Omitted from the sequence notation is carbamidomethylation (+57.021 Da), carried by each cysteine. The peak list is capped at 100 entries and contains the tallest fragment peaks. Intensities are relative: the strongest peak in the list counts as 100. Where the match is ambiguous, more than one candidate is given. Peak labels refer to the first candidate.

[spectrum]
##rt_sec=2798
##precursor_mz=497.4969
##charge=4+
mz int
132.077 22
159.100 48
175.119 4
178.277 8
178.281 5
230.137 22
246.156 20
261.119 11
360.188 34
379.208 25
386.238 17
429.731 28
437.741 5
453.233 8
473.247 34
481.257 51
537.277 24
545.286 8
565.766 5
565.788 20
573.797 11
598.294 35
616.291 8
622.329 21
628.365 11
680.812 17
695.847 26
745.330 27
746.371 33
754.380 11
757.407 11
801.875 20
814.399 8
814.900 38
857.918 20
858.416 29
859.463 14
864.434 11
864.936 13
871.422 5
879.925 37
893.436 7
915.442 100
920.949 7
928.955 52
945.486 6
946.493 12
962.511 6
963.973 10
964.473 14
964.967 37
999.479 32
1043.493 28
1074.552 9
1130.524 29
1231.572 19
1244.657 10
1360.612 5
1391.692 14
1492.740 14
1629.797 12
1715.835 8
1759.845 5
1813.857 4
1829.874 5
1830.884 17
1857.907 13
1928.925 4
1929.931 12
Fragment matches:
m/z 175.119: y1 +R
m/z 246.156: y2 +A
m/z 159.100: z1 +R
m/z 230.137: z2 +A
m/z 386.238: z3 +R
m/z 628.365: z5 +EI
m/z 757.407: z6 +E
m/z 379.208: z6++
m/z 429.731: z7++ +T
m/z 945.486: z8 +S
m/z 473.247: z8++
m/z 537.277: z9++ +Q
m/z 565.788: z10++ +G
m/z 622.329: z11++ +L
m/z 695.847: z12++ +M(+15.99)
m/z 746.371: z13++ +T
m/z 814.900: z14++ +H
m/z 864.434: z15++ +V
m/z 928.955: z16++ +E
m/z 132.077: c1 +N
m/z 261.119: c2 +E
m/z 360.188: c3 +V
m/z 598.294: c5 +HT
m/z 745.330: c6 +M(+15.99)
m/z 858.416: c7 +L
m/z 915.442: c8 +G
m/z 1043.493: c9 +Q
m/z 1130.524: c10 +S
m/z 565.766: c10++
m/z 1231.572: c11 +T
m/z 616.291: c11++
m/z 1360.612: c12 +E
m/z 680.812: c12++
m/z 801.875: c14++ +EI
m/z 879.925: c15++ +R
m/z 1829.874: c16 +A
m/z 859.463: z7+H
m/z 946.493: z8+H
m/z 1074.552: z9+H
m/z 1244.657: z11+H
m/z 1391.692: z12+H
m/z 1492.740: z13+H
m/z 1629.797: z14+H
m/z 1857.907: z16+H
m/z 864.936: z15++ iso1
Peptide candidates:
  NEVHTM(+15.99)LGQSTEEIRAR 0.99
Modified residues: oxidation on M6; Chemical formula: C80H135N27O30S; Precursor error: -0.2 ppm; Explained intensity: 77%; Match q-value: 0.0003; Precursor neutral mass: 1985.958 Da

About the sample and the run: Organism of origin: Mus musculus. Recorded for this sample: material: hippocampal synaptosomes; treatment: DSSO cross-linking. Proteins were cut into peptides with trypsin. Peptides were fragmented with ETD and the spectra were recorded on LTQ Orbitrap.